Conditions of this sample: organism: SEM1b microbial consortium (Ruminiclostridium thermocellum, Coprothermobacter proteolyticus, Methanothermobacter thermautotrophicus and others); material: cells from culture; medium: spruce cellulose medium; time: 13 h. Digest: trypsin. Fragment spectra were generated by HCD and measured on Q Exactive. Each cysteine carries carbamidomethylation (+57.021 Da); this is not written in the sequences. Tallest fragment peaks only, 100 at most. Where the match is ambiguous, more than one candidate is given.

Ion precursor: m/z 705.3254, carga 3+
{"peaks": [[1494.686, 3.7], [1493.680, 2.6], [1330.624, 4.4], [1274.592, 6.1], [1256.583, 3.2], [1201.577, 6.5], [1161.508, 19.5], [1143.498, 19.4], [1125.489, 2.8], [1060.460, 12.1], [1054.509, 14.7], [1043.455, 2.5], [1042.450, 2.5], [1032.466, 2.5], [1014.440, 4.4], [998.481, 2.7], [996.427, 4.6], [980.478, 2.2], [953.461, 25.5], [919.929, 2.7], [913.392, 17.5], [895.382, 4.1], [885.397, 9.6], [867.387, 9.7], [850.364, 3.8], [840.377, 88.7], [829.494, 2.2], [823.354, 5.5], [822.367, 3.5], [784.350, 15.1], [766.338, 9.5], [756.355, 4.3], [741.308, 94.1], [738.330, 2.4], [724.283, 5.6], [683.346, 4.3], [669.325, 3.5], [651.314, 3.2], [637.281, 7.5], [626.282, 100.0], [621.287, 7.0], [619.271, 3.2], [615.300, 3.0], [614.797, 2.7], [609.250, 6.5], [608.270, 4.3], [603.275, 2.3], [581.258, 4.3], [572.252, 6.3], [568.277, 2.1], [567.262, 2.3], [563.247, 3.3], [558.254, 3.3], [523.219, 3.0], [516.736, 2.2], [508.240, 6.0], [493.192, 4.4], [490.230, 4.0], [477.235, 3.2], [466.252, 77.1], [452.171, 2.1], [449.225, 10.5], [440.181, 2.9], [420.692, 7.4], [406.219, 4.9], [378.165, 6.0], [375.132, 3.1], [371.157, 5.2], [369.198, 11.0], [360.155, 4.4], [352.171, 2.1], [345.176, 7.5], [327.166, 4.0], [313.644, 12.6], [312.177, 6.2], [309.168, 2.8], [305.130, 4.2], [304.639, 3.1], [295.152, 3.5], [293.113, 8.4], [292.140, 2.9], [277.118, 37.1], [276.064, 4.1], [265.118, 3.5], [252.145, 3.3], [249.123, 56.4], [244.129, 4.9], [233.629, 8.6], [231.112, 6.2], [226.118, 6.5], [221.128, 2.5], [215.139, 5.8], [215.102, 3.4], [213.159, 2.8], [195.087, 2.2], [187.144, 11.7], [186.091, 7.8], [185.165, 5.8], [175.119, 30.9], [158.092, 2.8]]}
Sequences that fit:
1) FETDKYEFTIVDCPGHR	firm
Bonds covered: 15 of 16 | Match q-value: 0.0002 | Protein match: Elongation factor 1-alpha (tuf, O27132) | Residues whose order the peaks leave open: F1-E2
Peak identities: 158.092 = y1-NH3 | 175.119 = y1 | 185.165 = internal-IV-CO | 187.144 = internal-TI-CO | 195.087 = internal-GH | 213.159 = internal-IV | 215.102 = internal-VD | 215.139 = internal-TI | 233.629 = y4(2+) | 244.129 = internal-DK | 249.123 = a2 | 265.118 = internal-YE-CO | 276.064 = internal-DC | 277.118 = b2 | 292.140 = internal-PGH | 293.113 = internal-YE | 295.152 = y2-NH3 | 305.130 = y5-NH3(2+) | 312.177 = y2 | 313.644 = y5(2+) | 327.166 = internal-TDK-H2O | 345.176 = internal-TDK | 352.171 = y3-NH3 | 360.155 = b3-H2O | 369.198 = y3 | 371.157 = y6(2+) | 375.132 = internal-VDC | 378.165 = b3 | 420.692 = y7(2+) | 440.181 = internal-YEF | 449.225 = y4-NH3 | 452.171 = internal-CPGH | 466.252 = y4 | 477.235 = y8(2+) | 493.192 = b4 | 508.240 = internal-TDKY | 568.277 = internal-KYEF | 572.252 = b9-H2O(2+) | 581.258 = b9(2+) | 603.275 = b5-H2O | 609.250 = y5-NH3 | 621.287 = b5 | 626.282 = y5 | 724.283 = y6-NH3 | 741.308 = y6 | 756.355 = a6 | 766.338 = b6-H2O | 784.350 = b6 | 822.367 = y7-H2O | 823.354 = y7-NH3 | 840.377 = y7 | 885.397 = a7 | 895.382 = b7-H2O | 913.392 = b7 | 953.461 = y8 | 1032.466 = a8 | 1042.450 = b8-H2O | 1043.455 = b8-H2O isotope | 1054.509 = y9 | 1060.460 = b8 | 1143.498 = b9-H2O | 1161.508 = b9 | 1201.577 = y10 | 1256.583 = b10-H2O | 1274.592 = b10 | 1330.624 = y11 | 1493.680 = y12 | 1494.686 = y12 isotope